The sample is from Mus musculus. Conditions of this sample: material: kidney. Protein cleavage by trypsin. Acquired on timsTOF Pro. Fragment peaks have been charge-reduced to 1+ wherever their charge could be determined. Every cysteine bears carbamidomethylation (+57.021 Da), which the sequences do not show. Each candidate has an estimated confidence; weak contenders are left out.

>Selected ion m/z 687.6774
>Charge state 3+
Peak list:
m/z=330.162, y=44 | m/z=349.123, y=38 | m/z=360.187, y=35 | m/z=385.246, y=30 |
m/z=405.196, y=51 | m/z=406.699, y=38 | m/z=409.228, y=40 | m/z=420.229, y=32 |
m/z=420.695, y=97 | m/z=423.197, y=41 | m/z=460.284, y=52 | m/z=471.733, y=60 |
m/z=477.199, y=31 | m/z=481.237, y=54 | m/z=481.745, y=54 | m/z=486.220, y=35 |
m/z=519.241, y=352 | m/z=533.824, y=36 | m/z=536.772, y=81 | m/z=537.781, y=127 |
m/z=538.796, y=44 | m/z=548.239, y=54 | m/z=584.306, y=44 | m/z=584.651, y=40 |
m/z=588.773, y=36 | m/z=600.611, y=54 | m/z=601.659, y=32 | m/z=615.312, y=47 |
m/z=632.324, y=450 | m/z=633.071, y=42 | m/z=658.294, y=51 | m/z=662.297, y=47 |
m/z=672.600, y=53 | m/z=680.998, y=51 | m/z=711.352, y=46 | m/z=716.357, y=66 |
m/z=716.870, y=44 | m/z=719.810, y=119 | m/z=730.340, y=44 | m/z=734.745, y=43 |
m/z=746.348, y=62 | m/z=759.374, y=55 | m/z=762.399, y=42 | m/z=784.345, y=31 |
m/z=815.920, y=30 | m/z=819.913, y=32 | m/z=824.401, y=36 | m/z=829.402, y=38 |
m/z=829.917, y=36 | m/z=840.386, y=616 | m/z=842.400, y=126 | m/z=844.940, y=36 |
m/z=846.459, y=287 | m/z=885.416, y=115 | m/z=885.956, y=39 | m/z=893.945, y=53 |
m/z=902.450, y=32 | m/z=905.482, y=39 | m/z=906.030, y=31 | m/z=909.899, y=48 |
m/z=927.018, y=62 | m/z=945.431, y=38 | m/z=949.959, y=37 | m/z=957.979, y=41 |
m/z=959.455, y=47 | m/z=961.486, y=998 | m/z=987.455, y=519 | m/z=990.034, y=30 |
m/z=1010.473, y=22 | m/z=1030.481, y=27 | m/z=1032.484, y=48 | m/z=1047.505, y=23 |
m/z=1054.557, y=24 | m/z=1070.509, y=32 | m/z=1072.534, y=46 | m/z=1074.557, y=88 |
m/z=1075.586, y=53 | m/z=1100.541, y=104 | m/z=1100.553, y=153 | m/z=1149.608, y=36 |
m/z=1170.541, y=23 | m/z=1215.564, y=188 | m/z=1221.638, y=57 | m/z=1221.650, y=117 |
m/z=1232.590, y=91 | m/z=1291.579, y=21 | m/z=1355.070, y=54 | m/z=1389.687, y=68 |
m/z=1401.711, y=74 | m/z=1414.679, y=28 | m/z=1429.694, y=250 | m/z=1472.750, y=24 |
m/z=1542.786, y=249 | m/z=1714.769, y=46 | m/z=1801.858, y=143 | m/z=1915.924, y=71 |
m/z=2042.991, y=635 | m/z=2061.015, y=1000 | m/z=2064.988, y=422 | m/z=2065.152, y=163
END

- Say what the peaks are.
  405.196 is y3; 420.229 is b4; 420.695 is b8++; 481.237 is y7++; 486.220 is internal LNEE; 519.241 is y4; 537.781 is y8++; 632.324 is y5; 711.352 is b7; 819.913 is b14-H2O++; 840.386 is b8; 846.459 is y6; 885.416 is y15++; 957.979 is b16++; 959.455 is a9; 961.486 is y7; 987.455 is b9; 1074.557 is y8; 1100.541 is b10; 1215.564 is b11; 1221.638 is y9; 1389.687 is y11-H2O; 1401.711 is a12; 1429.694 is b12; 1542.786 is b13; 1915.924 is y16-NH3; 2061.015 is parent

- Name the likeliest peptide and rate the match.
  KYGASFGEFIDK[hydroxyisobutyryl]LNEEK
Est. probability: 90%
Alternatives: none

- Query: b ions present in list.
  b4, b7, b8, b9, b10, b11, b12, b13 and b16.

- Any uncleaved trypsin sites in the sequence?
  No cut occurred after K1, so the count is 1.